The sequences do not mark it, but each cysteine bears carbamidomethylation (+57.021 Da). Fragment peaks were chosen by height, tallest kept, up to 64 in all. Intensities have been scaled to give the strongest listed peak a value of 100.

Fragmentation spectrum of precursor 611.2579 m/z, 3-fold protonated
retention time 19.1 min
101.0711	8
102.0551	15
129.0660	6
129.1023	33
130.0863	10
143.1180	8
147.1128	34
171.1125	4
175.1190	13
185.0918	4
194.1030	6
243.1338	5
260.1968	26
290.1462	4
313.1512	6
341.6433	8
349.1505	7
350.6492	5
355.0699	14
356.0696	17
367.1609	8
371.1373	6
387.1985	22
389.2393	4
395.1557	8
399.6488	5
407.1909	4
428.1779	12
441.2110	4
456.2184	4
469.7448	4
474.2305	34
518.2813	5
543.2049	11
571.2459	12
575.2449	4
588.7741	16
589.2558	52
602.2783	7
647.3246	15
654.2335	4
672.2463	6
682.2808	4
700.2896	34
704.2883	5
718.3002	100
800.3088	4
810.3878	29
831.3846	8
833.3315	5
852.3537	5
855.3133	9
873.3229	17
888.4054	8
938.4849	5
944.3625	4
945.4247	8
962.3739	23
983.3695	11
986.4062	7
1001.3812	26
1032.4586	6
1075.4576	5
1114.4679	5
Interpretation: GAPSQDDESGGIEDSPDR (secure, 99%)
Chemical formula: C71H110N22O35
Share of listed intensity explained: 58%
Bonds covered: 13 of 17
Protein: Band 4.1-like protein 1 (EPB41L1, Q9H4G0)
Species: Homo sapiens
Interpreted peaks: 101.07 a2, 102.06 immonium E, 129.07 b2, 143.12 int(GI-CO), 171.11 int(GI), 175.12 y1, 185.09 int(PS), 194.10 y3++, 243.13 int(IE), 290.15 y2, 313.15 b4, 350.65 y6-H2O++, 387.20 y3, 407.19 y7-H2O++, 428.18 int(PSQD), 441.21 b5, 456.22 y4-H2O, 474.23 y4, 543.20 int(PSQDD), 571.25 y5-H2O, 589.26 y5, 654.23 b7-NH3, 672.25 int(PSQDDE), 700.29 y6-H2O, 718.30 y6, 800.31 b8, 831.38 y7, 852.35 y16++, 888.41 y8, 944.36 b10, 945.42 y9, 983.37 b11-H2O, 1001.38 b11, 1032.46 y10, 1114.47 b12

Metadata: The sample under study is from Homo sapiens. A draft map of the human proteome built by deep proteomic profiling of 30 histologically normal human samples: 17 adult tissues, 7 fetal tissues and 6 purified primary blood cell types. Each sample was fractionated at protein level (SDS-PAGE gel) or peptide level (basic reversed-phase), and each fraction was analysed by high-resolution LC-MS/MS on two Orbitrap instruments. Experimental condition: clinical group: histologically normal; time: adult; material: adrenal gland; extract: basic reversed-phase peptide fractionation; method: basic reversed-phase fractionation, LTQ Orbitrap Velos; fraction: 12. The digesting enzyme was trypsin. The method of fragmentation was HCD.